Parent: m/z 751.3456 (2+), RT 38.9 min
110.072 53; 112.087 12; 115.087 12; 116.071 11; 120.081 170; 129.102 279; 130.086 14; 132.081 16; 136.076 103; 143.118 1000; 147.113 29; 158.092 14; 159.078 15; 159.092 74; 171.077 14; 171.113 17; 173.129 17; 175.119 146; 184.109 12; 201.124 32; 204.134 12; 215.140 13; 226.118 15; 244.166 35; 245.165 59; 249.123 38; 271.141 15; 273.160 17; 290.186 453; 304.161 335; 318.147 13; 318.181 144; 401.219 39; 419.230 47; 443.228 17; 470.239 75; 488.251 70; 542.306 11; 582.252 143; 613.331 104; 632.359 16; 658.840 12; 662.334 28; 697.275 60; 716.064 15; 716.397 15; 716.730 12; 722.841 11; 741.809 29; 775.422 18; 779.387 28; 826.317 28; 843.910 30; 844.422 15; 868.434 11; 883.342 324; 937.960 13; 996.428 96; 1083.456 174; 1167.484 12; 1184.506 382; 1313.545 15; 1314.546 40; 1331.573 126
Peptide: (cam)-IFTSIGEDYDER (0.80)
Measured neutral mass: 1500.677 Da
Peak identities:
110.072 53 <unassigned>; 112.087 12 <imm R-NH3>; 115.087 12 <unassigned>; 116.071 11 <unassigned>; 120.081 170 <imm F>; 129.102 279 <unassigned>; 130.086 14 <unassigned>; 132.081 16 <unassigned>; 136.076 103 <imm Y>; 143.118 1000 <a(1)>; 147.113 29 <unassigned>; 158.092 14 <y(1)-NH3>; 159.078 15 <unassigned>; 159.092 74 <unassigned>; 171.077 14 <unassigned>; 171.113 17 <b(1)>; 173.129 17 <SI-CO internal>; 175.119 146 <y(1)>; 184.109 12 <unassigned>; 201.124 32 <SI internal>; 204.134 12 <unassigned>; 215.140 13 <unassigned>; 226.118 15 <unassigned>; 244.166 35 <unassigned>; 245.165 59 <unassigned>; 249.123 38 <FT internal>; 271.141 15 <unassigned>; 273.160 17 <unassigned>; 290.186 453 <a(2)>; 304.161 335 <y(2)>; 318.147 13 <unassigned>; 318.181 144 <b(2)>; 401.219 39 <b(3)-H2O>; 419.230 47 <b(3)>; 443.228 17 <unassigned>; 470.239 75 <unassigned>; 488.251 70 <b(4)-H2O>; 542.306 11 <unassigned>; 582.252 143 <y(4)>; 613.331 104 <unassigned>; 632.359 16 <unassigned>; 658.840 12 <unassigned>; 662.334 28 <unassigned>; 697.275 60 <y(5)>; 716.064 15 <unassigned>; 716.397 15 <unassigned>; 716.730 12 <unassigned>; 722.841 11 <unassigned>; 741.809 29 <unassigned>; 775.422 18 <unassigned>; 779.387 28 <unassigned>; 826.317 28 <y(6)>; 843.910 30 <unassigned>; 844.422 15 <unassigned>; 868.434 11 <unassigned>; 883.342 324 <y(7)>; 937.960 13 <unassigned>; 996.428 96 <y(8)>; 1083.456 174 <y(9)>; 1167.484 12 <y(10)-NH3>; 1184.506 382 <y(10)>; 1313.545 15 <unassigned>; 1314.546 40 <y(11)-NH3>; 1331.573 126 <y(11)>

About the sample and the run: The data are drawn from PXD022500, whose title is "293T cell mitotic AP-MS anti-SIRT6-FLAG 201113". Sample species: Homo sapiens. Conditions of this sample: strain: HEK293T; material: cells; treatment: paclitaxel (mitotic arrest); time: mitosis; medium: DMEM with 10% fetal bovine serum; extract: anti-FLAG immunoprecipitation, in-gel digest. Cleavage enzyme: trypsin. Mass spectrometer: Q Exactive HF. Fragmentation method: HCD.